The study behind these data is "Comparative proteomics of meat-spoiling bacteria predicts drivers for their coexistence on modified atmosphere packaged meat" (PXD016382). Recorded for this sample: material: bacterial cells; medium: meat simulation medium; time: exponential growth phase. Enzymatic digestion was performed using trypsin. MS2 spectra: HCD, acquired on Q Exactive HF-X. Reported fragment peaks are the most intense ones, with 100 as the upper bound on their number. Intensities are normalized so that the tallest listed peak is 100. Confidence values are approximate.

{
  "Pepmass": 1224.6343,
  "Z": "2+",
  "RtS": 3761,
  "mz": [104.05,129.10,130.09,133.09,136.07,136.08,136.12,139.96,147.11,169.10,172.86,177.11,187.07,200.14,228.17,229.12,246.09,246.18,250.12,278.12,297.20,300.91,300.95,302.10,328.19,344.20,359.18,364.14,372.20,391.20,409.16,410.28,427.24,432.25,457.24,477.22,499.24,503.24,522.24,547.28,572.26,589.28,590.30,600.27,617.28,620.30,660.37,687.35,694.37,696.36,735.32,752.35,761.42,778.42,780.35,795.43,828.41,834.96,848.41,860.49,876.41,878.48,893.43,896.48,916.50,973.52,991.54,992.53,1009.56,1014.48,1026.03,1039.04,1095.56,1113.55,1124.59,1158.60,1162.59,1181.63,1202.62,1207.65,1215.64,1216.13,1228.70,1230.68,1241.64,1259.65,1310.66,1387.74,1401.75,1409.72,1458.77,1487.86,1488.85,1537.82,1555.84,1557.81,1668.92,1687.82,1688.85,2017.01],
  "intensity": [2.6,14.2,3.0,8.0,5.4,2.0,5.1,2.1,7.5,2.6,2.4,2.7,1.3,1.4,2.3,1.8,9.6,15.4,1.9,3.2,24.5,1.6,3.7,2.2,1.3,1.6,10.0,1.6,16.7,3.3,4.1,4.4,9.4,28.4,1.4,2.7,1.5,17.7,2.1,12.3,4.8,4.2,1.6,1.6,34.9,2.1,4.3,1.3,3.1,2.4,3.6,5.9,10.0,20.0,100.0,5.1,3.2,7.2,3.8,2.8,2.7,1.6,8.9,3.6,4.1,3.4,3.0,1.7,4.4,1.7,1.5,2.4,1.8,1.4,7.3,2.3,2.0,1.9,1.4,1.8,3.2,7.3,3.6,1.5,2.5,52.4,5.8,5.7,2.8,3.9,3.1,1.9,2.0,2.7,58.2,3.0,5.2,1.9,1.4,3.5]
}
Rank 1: (-17.03)-QFLMNYLPAKPGNMVTIDGEVK
Match probability: 0.99
Modifications: cyclisation to pyroglutamate on the N-terminus
Molecular formula: C111H174N26O32S2
Theoretical neutral mass: 2447.2229 Da
Mass error: +12.7 ppm
Share of listed intensity explained: 79%
Bond coverage: 16 of 21
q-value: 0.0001
Taxon: Carnobacterium divergens
Measured neutral mass: 2447.254 Da
Peaks accounted for:
- y1, 147.11
- y2, 246.18
- y4, 432.25
- y5, 547.28
- y6, 660.37
- y7, 761.42
- y8, 860.49
- y11, 1162.59
- y12, 1259.65
- y13, 1387.74
- y13(2+), 694.37
- y14, 1458.77
- y15, 1555.84
- y15(2+), 778.42
- y16, 1668.92
- y16(2+), 834.96
- y17(2+), 916.50
- y18(2+), 973.52
- y19(2+), 1039.04
- b3, 372.20
- b4, 503.24
- b5, 617.28
- b6, 780.35
- b7, 893.43
- b18, 2017.01
- y1-18, 129.10
- y1-17, 130.09
- y2-18, 228.17
- y12-18, 1241.64
- y15-18, 1537.82
- b7-17, 876.41
- a3, 344.20
- a5, 589.28
- a6, 752.35
- precursor-17(2+), 1216.13
- int(PA), 169.10
- int(GE), 187.07
- int(AK), 200.14
- int(ID), 229.12
- int(MN), 246.09
- int(NY-28), 250.12
- int(NY), 278.12
- int(PAK), 297.20
- int(DGE), 302.10
- int(LMN), 359.18
- int(NYL), 391.20
- int(MNY), 409.16
- int(LPAK), 410.28
- int(PGNMV), 499.24
- int(LMNY), 522.24
- immonium M, 104.05
- immonium Y, 136.08